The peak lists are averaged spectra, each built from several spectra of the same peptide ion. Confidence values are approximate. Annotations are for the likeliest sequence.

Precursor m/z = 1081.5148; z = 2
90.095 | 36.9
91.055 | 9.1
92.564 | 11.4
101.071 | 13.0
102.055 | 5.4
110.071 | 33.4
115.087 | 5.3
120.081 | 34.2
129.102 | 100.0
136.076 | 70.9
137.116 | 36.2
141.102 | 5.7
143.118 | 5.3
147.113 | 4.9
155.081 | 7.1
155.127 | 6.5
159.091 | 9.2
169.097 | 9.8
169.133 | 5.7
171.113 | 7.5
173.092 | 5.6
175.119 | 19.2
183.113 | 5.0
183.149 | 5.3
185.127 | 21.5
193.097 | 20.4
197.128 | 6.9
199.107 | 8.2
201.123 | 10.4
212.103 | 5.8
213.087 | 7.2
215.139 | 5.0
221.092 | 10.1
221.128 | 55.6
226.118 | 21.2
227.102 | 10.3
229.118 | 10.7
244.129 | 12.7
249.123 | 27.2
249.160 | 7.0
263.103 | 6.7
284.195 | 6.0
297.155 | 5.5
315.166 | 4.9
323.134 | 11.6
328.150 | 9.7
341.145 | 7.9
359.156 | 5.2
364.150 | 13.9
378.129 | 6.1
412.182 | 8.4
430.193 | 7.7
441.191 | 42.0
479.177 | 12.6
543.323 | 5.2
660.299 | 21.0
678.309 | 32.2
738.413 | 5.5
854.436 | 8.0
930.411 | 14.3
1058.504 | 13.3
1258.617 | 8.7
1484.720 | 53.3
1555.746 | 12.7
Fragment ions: 136.076 is immonium Y, 221.128 is a2, 1484.720 is y12, 441.191 is y3, 120.081 is immonium F, 678.309 is b6, 249.123 is b2, 660.299 is b6-H2O, 175.119 is y1, 930.411 is y7, 364.150 is b3, 1058.504 is y8, 244.129 is internal-DK, 1555.746 is y13, 479.177 is b4, 229.118 is internal-LD, 201.123 is internal-TV, 227.102 is internal-PE, 169.097 is internal-AP, 328.150 is internal-PET, 1258.617 is y10, 199.107 is internal-PE-CO, 430.193 is internal-DDKA, 263.103 is internal-FD, 378.129 is internal-FDD, 141.102 is internal-AP-CO, 102.055 is immonium E, 359.156 is internal-DDK, 183.113 is internal-TV-H2O, 315.166 is internal-DKA
Matches:
- TFDDKAPETVKNFLDYCR, high, 99%
Modifications: none
Intensity explained: 54%
Cleavages seen: 10 of 17
Species: Escherichia coli

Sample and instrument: Taxonomy: Escherichia coli. Peptides were fragmented with HCD.